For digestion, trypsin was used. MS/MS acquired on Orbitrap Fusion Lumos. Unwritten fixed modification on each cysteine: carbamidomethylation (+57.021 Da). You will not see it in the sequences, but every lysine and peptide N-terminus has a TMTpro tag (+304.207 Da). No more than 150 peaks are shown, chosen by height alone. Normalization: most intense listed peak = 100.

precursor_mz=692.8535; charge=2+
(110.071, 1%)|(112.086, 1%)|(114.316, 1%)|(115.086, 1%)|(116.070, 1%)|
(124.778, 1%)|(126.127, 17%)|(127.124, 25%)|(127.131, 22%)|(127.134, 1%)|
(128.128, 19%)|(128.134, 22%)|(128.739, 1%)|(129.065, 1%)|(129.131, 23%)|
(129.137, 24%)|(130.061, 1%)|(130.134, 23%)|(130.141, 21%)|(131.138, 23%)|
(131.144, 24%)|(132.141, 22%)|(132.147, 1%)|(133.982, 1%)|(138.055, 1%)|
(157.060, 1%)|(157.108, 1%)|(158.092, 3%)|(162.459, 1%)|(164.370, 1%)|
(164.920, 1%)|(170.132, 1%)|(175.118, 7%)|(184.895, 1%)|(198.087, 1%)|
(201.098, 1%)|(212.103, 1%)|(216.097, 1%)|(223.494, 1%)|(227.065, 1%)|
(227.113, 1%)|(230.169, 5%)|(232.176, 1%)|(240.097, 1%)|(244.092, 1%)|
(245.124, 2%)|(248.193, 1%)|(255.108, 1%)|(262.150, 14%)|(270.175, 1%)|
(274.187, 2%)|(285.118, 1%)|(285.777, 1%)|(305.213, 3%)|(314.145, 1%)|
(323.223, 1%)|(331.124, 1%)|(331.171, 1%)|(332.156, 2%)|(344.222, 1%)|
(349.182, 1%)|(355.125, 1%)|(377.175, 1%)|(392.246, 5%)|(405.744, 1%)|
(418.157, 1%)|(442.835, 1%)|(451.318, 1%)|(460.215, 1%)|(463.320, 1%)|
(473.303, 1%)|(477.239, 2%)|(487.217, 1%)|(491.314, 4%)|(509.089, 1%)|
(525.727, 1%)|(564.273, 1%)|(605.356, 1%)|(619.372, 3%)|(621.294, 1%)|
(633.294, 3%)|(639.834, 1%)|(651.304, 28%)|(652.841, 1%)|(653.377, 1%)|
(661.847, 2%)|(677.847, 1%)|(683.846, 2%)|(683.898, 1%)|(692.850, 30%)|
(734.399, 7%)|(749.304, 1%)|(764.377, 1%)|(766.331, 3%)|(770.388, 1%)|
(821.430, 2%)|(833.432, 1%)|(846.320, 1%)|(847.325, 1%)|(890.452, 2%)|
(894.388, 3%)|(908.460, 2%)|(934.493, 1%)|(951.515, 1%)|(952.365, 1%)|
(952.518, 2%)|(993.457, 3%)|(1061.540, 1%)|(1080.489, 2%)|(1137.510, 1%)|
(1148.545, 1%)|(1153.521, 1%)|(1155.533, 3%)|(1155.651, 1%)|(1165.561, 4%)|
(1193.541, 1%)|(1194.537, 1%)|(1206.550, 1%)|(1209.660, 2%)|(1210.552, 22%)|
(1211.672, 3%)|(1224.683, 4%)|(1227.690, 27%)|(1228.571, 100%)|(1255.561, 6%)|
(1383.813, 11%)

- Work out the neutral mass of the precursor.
  M = (m/z − 1.00728) × 2 = 1383.692 Da.

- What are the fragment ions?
  y1 at 175.118 | y2 at 262.150 | y3 at 349.182 | y4 at 477.239 | y5 at 564.273 | y6 at 651.304 | y7 at 766.331 | y8 at 894.388 | y9 at 993.457 | b1 at 392.246 | b2 at 491.314 | b3 at 619.372 | b4 at 734.399 | b5 at 821.430 | b6 at 908.460 | y1-H2O at 157.108 | y1-NH3 at 158.092 | y2-NH3 at 245.124 | y3-H2O at 331.171 | y3-NH3 at 332.156 | y4-NH3 at 460.215 | y6-H2O at 633.294 | y7-NH3 at 749.304 | b2-H2O at 473.303 | b6-H2O at 890.452 | a2 at 463.320 | precursor-H2O++ at 683.846 | precursor++ at 692.850 | int QDS at 331.124 | int QDSS at 418.157 | imm R-NH3 at 112.086 | tag ion at 305.213 | reporter ion at 126.127 | reporter ion at 127.124 | reporter ion at 127.131 | reporter ion at 127.134 | reporter ion at 128.128 | reporter ion at 128.134 | reporter ion at 129.131 | reporter ion at 129.137 | reporter ion at 130.134 | reporter ion at 130.141 | reporter ion at 131.138 | reporter ion at 131.144 | reporter ion at 132.141 | reporter ion at 132.147

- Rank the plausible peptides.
  SVQDSSQSSR (99%)

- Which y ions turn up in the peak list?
  y1, y2, y3, y4, y5, y6, y7, y8 and y9.

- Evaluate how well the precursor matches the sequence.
  Calculation gives m/z 692.8530, hence an error of +0.7 ppm.

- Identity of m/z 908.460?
  For m/z 908.460, the assignment is b6: the first 6 residues (SVQDSS), charge 1+.

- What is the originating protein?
  Kelch-like protein 29 (Klhl29, Q80T74), residues 361 to 370.